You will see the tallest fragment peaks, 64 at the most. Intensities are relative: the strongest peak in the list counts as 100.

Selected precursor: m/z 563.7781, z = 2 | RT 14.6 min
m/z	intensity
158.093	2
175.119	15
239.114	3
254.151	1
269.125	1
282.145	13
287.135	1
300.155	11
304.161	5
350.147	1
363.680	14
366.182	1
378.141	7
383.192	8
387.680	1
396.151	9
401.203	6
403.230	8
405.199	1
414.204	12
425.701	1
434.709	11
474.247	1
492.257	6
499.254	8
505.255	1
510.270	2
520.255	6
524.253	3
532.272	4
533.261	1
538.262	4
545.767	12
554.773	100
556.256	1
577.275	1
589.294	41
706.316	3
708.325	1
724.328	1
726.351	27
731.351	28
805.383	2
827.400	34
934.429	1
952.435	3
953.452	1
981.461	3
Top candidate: [Acetyl]-EKTHGEVER (strong)
PTMs: acetylation on the N-terminus; Formula: C46H75N15O18; Theoretical neutral mass: 1125.5415 Da; Share of listed intensity explained: 76%; Organism: Homo sapiens; Neutral mass: 1125.542 Da; Order not shown by the fragments: E1-K2
Annotation: 175.12 is y1, 304.16 is y2, 403.23 is y3, 532.27 is y4, 589.29 is y5, 726.35 is y6, 363.68 is y6^2, 827.40 is y7, 414.20 is y7^2, 300.16 is b2, 401.20 is b3, 538.26 is b4, 724.33 is b6, 952.44 is b8, 158.09 is y1-17, 287.14 is y2-17, 405.20 is y7-18^2, 282.15 is b2-18, 383.19 is b3-18, 520.26 is b4-18, 577.28 is b5-18, 706.32 is b6-18, 805.38 is b7-18, 934.43 is b8-18, 510.27 is a4, 554.77 is p-18^2, 239.11 is int TH

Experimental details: The material is from Homo sapiens. Protein amino groups acetylated, ubiquitin removed by USP2 catalytic core, freed lysine amines chemically tagged; ubiquitinated peptides isolated by COFRADIC fractionation; LC-MS/MS on Q Exactive. Experimental condition: run type: fraction series; strain: Jurkat; material: cell lysate; extract: ubiquitinated peptides (COFRADIC enrichment); method: Q Exactive. Digestion enzyme: trypsin. Acquired with HCD fragmentation.